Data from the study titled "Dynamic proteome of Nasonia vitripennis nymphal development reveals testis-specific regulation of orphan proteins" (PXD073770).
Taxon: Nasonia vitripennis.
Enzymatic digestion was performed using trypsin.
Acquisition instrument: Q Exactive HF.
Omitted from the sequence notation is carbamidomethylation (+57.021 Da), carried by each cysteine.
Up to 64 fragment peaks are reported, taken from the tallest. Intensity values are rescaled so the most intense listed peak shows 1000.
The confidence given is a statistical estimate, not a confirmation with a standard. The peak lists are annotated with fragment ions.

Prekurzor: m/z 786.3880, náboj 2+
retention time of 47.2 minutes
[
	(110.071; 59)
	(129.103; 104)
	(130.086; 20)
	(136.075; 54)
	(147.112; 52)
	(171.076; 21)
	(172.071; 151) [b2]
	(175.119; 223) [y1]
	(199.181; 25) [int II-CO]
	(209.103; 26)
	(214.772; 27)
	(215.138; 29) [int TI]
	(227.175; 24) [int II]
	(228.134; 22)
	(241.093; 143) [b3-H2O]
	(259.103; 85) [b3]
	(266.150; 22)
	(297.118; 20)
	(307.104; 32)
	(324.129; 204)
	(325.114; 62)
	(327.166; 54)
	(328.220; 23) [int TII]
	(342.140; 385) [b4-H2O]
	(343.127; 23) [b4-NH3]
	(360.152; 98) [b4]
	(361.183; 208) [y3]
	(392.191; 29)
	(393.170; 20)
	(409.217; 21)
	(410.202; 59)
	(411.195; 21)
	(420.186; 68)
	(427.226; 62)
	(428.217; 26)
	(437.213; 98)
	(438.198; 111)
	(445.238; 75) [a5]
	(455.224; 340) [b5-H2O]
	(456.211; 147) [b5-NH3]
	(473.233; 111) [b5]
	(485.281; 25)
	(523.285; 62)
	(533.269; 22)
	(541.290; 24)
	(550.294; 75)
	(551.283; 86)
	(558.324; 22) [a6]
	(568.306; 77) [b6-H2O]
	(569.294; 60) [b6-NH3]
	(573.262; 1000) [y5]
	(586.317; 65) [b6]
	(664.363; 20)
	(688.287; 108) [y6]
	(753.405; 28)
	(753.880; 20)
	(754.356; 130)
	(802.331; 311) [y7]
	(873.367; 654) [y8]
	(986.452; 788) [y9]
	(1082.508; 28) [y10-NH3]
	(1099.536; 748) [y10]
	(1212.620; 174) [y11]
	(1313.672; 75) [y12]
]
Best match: NGSTIILANDPDADR (99%)
Modified residues: none; Chemical formula: C64H106N20O26; Matched intensity: 78%; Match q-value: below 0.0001; Protein match: Phosphoglucomutase-2 (100117450, A0A7M7LLI5); Neutral mass: 1570.761 Da; Order not fixed by the main ion series: N1-G2, P11-D12, A13-D14